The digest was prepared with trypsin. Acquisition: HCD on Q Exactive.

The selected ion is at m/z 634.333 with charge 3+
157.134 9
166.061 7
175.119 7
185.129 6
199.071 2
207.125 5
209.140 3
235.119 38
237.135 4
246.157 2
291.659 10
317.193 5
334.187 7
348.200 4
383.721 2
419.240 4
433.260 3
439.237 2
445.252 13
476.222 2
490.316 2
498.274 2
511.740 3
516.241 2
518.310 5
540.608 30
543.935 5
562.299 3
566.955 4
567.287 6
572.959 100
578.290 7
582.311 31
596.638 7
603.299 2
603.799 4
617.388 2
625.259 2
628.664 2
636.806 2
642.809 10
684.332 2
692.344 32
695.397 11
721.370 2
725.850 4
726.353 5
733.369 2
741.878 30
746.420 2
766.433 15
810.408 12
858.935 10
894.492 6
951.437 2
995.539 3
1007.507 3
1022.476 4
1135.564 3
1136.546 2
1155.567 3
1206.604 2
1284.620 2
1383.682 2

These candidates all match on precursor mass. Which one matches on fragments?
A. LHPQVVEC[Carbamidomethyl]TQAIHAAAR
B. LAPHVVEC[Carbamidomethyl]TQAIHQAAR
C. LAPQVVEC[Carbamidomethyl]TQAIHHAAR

Option B: LAPHVVEC[Carbamidomethyl]TQAIHQAAR. Matched b and y ion counts: 5 for A, 30 for B and 6 for C.

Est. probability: 99%
Fragment annotation: 572.96: y15(3+) | 235.12: internal PH | 692.34: y12(2+) | 582.31: y5 | 741.88: y13(2+) | 540.61: y14(3+) | 766.43: y7 | 445.25: y4 | 810.41: y14(2+) | 695.40: y6 | 642.81: y11(2+) | 858.94: y15(2+) | 291.66: y5(2+) | 157.13: a2 | 334.19: internal PHV | 596.64: y16(3+) | 175.12: y1 | 578.29: y10(2+) | 185.13: b2 | 894.49: y8 | 207.13: internal PH-28 | 317.19: y3 | 518.31: b5 | 419.24: b4 | 237.14: internal HV | 348.20: y6(2+) | 603.80: b11(2+) | 562.30: internal PHVVE | 995.54: y9 | 209.14: internal HV-28 | 1007.51: b9 | 1135.56: b10 | 433.26: internal PHVV | 1155.57: y10 | 1383.68: y12 | 383.72: y7(2+) | 1284.62: y11 | 498.27: y9(2+) | 1206.60: b11 | 246.16: y2 | 490.32: a5 | 733.37: y13-17(2+) | 439.24: y8-17(2+) | 746.42: b7